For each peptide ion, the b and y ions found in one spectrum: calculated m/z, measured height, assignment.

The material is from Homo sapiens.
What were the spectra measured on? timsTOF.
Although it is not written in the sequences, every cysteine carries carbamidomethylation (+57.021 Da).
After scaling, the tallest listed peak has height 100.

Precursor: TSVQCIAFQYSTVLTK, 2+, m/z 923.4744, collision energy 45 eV
361.245 100 y3
416.214 76 b4
576.245 97 b5
648.393 67 y6
689.329 71 b6
760.366 72 b7
811.456 30 y7
939.515 33 y8
1086.583 97 y9
1157.620 57 y10
1430.735 98 y12

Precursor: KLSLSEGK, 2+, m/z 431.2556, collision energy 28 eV
333.177 52 y3
420.209 95 y4
533.293 43 y5
620.325 88 y6
733.409 100 y7

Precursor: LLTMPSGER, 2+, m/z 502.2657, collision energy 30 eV
328.223 99 b3
448.215 79 y4
545.268 100 y5
676.308 29 y6
777.356 28 y7
890.440 84 y8

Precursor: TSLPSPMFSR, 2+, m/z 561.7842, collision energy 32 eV
262.151 100 y2
409.219 54 y3
540.260 40 y4
637.313 77 y5
724.345 24 y6
821.397 47 y7
934.482 91 y8
1021.514 66 y9

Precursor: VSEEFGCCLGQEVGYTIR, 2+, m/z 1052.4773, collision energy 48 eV
389.251 100 y3
445.193 50 b4
552.314 68 y4
592.261 80 b5
609.336 56 y5
649.283 23 b6
708.404 99 y6
809.313 30 b7
837.446 92 y7
965.505 36 y8
1022.527 51 y9
1082.428 40 b9
1135.611 27 y10
1267.508 27 b11

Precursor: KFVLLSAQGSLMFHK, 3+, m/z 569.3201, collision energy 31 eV
284.172 69 y2
338.186 33 y5++
344.723 49 b6++
375.239 43 b3
410.213 68 y7++
431.240 59 y3
444.271 36 b8++
474.242 51 y8++
488.323 6 b4
562.281 58 y4
601.407 49 b5
675.365 24 y5
688.439 38 b6
715.895 53 y13++
759.476 39 b7
762.397 31 y6
819.418 100 y7
944.556 61 b9
947.477 38 y8
1018.514 31 y9
1105.546 33 y10
1144.672 48 b11
1331.714 24 y12

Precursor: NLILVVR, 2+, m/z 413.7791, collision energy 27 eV
274.187 32 y2
341.218 27 b3
373.256 18 y3
486.340 100 y4
553.371 21 b5
599.424 98 y5
712.508 27 y6

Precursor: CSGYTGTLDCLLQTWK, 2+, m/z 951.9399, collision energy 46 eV
305.091 100 b3
434.240 93 y3
948.497 54 y7
955.383 21 b9
1334.677 75 y11
1435.725 22 y12
1655.810 30 y14

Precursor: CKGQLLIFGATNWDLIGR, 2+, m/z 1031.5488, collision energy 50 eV
289.133 59 b2
458.309 100 y4
474.213 27 b4
587.297 64 b5
700.381 91 b6
759.415 63 y6
813.465 78 b7
873.458 40 y7
974.505 31 y8
1088.592 34 b10
1102.564 47 y10
1249.632 59 y11
1362.716 29 y12

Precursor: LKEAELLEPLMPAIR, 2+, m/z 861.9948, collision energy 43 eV
371.229 26 b3
442.266 18 b4
456.293 27 y4
571.309 27 b5
587.333 12 y5
684.393 24 b6
700.417 8 y6
797.470 76 y7
797.477 100 b7
926.513 37 y8
926.519 53 b8
1039.597 31 y9
1136.656 7 b10
1152.681 13 y10
1267.697 10 b11
1481.803 12 y13

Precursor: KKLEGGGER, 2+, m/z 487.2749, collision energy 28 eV
370.281 59 b3
475.226 34 y5
499.324 100 b4
604.269 91 y6
717.353 96 y7
845.448 30 y8